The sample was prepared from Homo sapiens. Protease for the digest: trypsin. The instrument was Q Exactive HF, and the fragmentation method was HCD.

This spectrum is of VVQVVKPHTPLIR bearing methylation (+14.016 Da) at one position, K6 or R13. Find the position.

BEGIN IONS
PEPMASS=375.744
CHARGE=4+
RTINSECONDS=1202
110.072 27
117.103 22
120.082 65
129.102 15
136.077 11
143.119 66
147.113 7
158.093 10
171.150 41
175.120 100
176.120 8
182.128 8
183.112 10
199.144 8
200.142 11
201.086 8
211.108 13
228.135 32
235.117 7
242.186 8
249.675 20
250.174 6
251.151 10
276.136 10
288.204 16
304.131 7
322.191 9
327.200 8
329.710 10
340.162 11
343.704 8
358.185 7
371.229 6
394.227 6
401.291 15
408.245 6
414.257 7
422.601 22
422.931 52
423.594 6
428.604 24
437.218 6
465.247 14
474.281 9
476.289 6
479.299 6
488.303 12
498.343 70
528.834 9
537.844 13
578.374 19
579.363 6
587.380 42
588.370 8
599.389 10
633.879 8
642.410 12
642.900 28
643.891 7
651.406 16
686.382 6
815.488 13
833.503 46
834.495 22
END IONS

Take y1+ at 175.120, y4+ at 498.343 and y7+ at 833.503: this evidence fits K6 and not R13. K6 is the site: VVQVVK[Methyl]PHTPLIR.

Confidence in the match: 0.90
Peak identities:
110.072,H immonium
158.093,y1-NH3+
171.150,a2+
175.120,y1+
199.144,b2+
200.142,internal-VQ-CO
228.135,internal-VQ
242.186,internal-VK[Methyl]
249.675,y4++
288.204,y2+
327.200,b3+
401.291,y3+
408.245,y7-H2O++
479.299,y8-H2O++
488.303,y8++
498.343,y4+
528.834,y9-H2O++
537.844,y9++
578.374,y10-H2O++
587.380,y10++
599.389,y5+
642.410,y11-H2O++
642.900,y11-NH3++
651.406,y11++
815.488,y7-H2O+
833.503,y7+